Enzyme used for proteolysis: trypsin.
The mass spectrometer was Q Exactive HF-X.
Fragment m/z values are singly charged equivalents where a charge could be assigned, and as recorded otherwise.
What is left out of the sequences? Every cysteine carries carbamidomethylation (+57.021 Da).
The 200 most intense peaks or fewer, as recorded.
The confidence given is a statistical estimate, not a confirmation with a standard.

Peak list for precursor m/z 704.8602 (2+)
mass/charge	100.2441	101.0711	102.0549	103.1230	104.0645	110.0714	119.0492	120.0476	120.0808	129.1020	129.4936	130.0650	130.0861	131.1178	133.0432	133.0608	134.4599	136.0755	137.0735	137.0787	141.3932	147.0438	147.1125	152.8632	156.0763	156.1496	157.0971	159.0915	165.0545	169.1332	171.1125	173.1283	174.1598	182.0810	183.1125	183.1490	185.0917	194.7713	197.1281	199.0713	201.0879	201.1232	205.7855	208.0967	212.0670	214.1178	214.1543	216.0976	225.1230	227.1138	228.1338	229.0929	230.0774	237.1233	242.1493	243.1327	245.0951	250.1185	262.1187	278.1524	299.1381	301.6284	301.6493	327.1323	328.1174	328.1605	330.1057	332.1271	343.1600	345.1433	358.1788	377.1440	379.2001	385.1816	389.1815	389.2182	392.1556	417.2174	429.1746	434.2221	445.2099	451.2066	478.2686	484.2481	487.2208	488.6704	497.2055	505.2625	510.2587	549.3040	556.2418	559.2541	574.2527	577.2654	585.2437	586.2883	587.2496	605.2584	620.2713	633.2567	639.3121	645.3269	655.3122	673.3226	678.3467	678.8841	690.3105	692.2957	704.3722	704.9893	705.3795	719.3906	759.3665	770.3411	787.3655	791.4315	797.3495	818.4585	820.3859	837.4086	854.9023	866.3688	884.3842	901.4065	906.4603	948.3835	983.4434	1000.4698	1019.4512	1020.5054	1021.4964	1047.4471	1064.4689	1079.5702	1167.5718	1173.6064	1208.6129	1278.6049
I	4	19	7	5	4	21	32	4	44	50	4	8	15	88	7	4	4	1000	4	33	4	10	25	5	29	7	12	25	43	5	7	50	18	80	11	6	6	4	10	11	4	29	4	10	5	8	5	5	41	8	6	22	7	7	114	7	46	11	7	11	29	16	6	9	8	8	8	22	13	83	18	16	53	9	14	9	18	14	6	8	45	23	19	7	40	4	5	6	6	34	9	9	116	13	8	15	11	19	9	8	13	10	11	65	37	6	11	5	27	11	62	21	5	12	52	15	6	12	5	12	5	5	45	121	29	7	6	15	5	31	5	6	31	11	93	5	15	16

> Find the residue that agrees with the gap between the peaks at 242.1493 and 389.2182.
Measured gap 147.0689 versus residue mass 147.0684: a match to phenylalanine (F).

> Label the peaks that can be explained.
147.11 = y1 +K, 278.15 = y2 +M, 379.20 = y3 +T, 478.27 = y4 +V, 549.30 = y5 +A, 678.35 = y6 +E, 791.43 = y7 +I, 906.46 = y8 +D, 1020.51 = y9 +N, 1167.57 = y10 +F, 242.15 = b2 +LQ, 389.22 = b3 +F, 129.10 = y1-H2O, 130.09 = y1-NH3, 1278.60 = y11-NH3, 639.31 = y11-H2O 2+, 225.12 = b2-NH3, 214.15 = a2, 101.07 = imm(Q), 102.05 = imm(E), 120.08 = imm(F)

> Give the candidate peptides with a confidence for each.
LQFNDIEAVTMK (99%)